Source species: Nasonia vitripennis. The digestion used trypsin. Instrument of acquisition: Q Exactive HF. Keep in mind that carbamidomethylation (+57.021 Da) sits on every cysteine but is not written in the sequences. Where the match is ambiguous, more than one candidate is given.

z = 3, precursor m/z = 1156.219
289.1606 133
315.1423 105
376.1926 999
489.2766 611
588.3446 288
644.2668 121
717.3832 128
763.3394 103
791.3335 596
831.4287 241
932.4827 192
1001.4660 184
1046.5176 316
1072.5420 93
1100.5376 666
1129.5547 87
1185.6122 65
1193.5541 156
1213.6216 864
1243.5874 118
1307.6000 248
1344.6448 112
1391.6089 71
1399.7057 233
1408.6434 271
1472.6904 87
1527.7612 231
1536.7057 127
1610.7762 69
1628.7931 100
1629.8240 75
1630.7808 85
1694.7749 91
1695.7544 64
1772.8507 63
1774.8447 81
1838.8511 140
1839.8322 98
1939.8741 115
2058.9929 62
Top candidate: LYDDHFPLVIWQTGSGTQTNM(ox)NTNEVISNR (0.99)
Calculated monoisotopic mass: 3465.6259 Da
Cleavages seen: 21 of 29
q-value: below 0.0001
Stretches of unproven order: L1-H5, P7-L8, G14-S15, G16-T17, N29-R30
Annotated peaks: y(2) at 289.1606, WQ internal at 315.1423, y(3) at 376.1926, y(4) at 489.2766, y(5) at 588.3446, b(5) at 644.2668, y(6) at 717.3832, a(6) at 763.3394, b(6) at 791.3335, y(7) at 831.4287, y(8) at 932.4827, b(8) at 1001.4660, y(9) at 1046.5176, a(9) at 1072.5420, b(9) at 1100.5376, y(10)-CH4SO at 1129.5547, y(10) at 1193.5541, b(10) at 1213.6216, y(11) at 1307.6000, y(12)-CH4SO at 1344.6448, y(12)-NH3 at 1391.6089, b(11) at 1399.7057, y(12) at 1408.6434, b(12) at 1527.7612, y(13) at 1536.7057, b(13) at 1628.7931, y(15)-CH4SO at 1630.7808, y(15) at 1694.7749, b(15) at 1772.8507, y(18) at 1939.8741, b(18) at 2058.9929